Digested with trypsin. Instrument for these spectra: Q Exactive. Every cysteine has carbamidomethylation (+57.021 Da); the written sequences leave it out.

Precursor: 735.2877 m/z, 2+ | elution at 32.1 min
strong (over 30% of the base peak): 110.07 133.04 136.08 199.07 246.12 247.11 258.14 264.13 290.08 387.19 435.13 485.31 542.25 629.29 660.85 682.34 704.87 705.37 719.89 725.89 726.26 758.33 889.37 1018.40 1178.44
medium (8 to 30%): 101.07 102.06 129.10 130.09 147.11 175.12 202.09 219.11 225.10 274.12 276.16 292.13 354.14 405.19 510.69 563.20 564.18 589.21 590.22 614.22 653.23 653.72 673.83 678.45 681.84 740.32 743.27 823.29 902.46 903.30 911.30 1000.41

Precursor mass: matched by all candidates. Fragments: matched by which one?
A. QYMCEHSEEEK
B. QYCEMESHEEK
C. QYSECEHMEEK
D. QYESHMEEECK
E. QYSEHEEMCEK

It is B, QYCEMESHEEK. Count the b and y ions that match: 6 for A, 10 for B, 5 for C, 3 for D and 4 for E.

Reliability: secure, 99%
Annotated peaks: 101.07 [a1] | 102.06 [Imm-E] | 110.07 [Imm-H] | 129.10 [y1-H2O] | 130.09 [y1-NH3] | 133.04 [Imm-C(cam)] | 136.08 [Imm-Y] | 147.11 [y1] | 225.10 [SH internal] | 258.14 [y2-H2O] | 264.13 [a2] | 274.12 [b2-H2O] | 276.16 [y2] | 290.08 [CE internal] | 292.13 [b2] | 354.14 [ESH internal] | 387.19 [y3-H2O] | 405.19 [y3] | 435.13 [b3-NH3] | 542.25 [y4] | 563.20 [b4-H2O] | 564.18 [b4-NH3] | 589.21 [b9-NH3 2+] | 629.29 [y5] | 653.23 [b10-H2O 2+] | 653.72 [b10-NH3 2+] | 740.32 [y6-H2O] | 758.33 [y6] | 889.37 [y7] | 911.30 [b7-NH3] | 1000.41 [y8-H2O] | 1018.40 [y8] | 1178.44 [y9]